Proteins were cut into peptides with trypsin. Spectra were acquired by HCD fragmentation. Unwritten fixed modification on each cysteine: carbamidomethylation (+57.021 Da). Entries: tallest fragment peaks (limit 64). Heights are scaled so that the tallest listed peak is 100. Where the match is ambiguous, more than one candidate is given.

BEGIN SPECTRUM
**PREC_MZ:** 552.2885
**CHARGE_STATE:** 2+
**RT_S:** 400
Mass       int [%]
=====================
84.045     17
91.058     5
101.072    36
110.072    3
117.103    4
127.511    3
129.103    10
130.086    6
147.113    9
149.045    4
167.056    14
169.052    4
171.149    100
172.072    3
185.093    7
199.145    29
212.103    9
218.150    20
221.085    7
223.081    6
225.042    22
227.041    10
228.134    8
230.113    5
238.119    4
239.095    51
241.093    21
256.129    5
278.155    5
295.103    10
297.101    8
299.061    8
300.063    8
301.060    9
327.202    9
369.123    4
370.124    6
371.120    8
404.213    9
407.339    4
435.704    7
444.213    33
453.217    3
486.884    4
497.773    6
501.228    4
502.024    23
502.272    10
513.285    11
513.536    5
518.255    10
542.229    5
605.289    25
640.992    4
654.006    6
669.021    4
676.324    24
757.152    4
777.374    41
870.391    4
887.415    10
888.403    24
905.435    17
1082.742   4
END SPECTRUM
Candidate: VVQTASNGEAK [0.99]
PTMs: none; Elemental formula: C45H78N14O18; Calculated monoisotopic mass: 1102.5619 Da; Error: +0.5 ppm; Precursor neutral mass: 1102.562 Da; Residues the ladder does not order: G8-E9
Peaks accounted for: 171.149 is a2, 777.374 is y8, 101.072 is imm. Q, 444.213 is y9-H2O^2+, 199.145 is b2, 605.289 is y6, 888.403 is y9-NH3, 676.324 is y7, 218.150 is y2, 905.435 is y9, 84.045 is imm. E-H2O, 518.255 is y5, 887.415 is y9-H2O, 129.103 is y1-H2O, 147.113 is y1, 327.202 is b3, 404.213 is y4, 212.103 is int QT-H2O, 228.134 is int VQ, 130.086 is y1-NH3, 230.113 is int QT, 501.228 is y5-NH3, 453.217 is y9^2+, 172.072 is int NG